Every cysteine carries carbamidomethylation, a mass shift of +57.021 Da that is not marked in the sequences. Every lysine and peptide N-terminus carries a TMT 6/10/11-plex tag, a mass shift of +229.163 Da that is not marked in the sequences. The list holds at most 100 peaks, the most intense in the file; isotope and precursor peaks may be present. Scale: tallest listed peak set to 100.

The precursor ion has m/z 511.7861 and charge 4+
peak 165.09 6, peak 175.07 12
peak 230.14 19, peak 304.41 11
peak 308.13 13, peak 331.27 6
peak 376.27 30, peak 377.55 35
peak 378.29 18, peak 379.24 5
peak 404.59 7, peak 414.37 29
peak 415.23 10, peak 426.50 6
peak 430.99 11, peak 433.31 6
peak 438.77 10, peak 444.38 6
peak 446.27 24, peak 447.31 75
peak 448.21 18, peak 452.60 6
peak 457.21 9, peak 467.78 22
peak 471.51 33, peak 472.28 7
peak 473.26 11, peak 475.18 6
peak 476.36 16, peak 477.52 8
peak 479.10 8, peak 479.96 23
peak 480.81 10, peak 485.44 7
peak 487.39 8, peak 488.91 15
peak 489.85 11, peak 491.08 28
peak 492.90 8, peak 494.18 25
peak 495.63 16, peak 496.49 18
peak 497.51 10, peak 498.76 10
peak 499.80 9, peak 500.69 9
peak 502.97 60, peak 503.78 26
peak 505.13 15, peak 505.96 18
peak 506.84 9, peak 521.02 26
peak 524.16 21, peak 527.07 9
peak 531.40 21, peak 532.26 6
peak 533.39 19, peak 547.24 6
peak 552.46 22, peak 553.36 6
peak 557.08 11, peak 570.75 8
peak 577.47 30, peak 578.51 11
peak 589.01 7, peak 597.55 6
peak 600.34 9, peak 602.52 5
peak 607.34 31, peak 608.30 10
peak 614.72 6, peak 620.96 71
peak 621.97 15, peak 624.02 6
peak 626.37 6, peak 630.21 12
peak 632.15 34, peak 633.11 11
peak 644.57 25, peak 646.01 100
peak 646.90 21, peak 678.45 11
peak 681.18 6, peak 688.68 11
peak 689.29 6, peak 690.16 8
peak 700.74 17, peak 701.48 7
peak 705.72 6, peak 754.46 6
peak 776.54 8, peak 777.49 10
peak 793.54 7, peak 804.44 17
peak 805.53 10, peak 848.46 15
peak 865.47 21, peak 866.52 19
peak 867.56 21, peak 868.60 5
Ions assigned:
ion	m/z
b9(2+)	646.01
y2	447.31
y8(2+)	620.96
y6(2+)	502.97
b6(2+)	471.51
y3	607.34
y1	376.27
b8(2+)	577.47
b7(2+)	521.02
y7(2+)	552.46
b3	531.40
y2 13C	448.21
b5	804.44
y3 13C	608.30
b5 13C	805.53
b1	331.27
b3 13C	532.26
b4-H2O	626.37
y4	754.46
b2	444.38
Peptide matches: {"TLSLCHVIHFCAK": "firm, 99%"}
PTMs: only the fixed ones; Protein: Small ribosomal subunit protein mS29 (DAP3, P51398); Location: 135-147; Protein's organism: Homo sapiens; Measured neutral mass: 2043.115 Da; Residues the ladder does not order: L4-C5

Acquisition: Sample species: Homo sapiens. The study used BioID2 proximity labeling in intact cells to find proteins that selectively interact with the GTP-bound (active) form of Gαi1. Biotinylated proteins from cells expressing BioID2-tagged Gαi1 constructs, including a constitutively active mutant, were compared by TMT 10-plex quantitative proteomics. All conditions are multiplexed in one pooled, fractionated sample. The digest was prepared with trypsin. The fragmentation method was CID, and the measurements were made on Orbitrap Fusion. Fragments were measured at unit resolution, so match them within 0.5 m/z.